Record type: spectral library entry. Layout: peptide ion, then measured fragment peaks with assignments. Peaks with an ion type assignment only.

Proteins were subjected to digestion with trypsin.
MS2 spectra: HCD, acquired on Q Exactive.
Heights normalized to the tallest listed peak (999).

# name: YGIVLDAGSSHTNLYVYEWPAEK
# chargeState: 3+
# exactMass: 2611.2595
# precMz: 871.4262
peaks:
x=110.072 y=166 [immonium H] | x=129.103 y=198 [y1-18] | x=130.087 y=174 [y1-17] | x=136.076 y=846 [immonium Y] | x=147.113 y=276 [y1] | x=159.093 y=232 [immonium W] | x=221.092 y=478 [b2] | x=258.146 y=79 [y2-18]
x=270.180 y=99 [int(GIV)] | x=298.141 y=176 [int(PAE)] | x=330.169 y=91 [y3-17] | x=334.177 y=882 [b3] | x=405.251 y=196 [a4] | x=433.246 y=287 [b4] | x=444.246 y=999 [y4] | x=630.327 y=414 [y5]
x=714.857 y=83 [b14^2] | x=922.429 y=367 [y7] | x=976.469 y=248 [y17^2] | x=1021.501 y=206 [y8] | x=1025.474 y=165 [y18-17^2] | x=1033.979 y=449 [y18^2] | x=1082.020 y=174 [y19-17^2] | x=1090.519 y=505 [y19^2]
x=1140.062 y=536 [y20^2] | x=1183.584 y=170 [b12-18] | x=1184.559 y=344 [y9] | x=1411.687 y=161 [y11] | x=1428.710 y=203 [b14] | x=1512.734 y=75 [y12]
END
Match probability: 0.99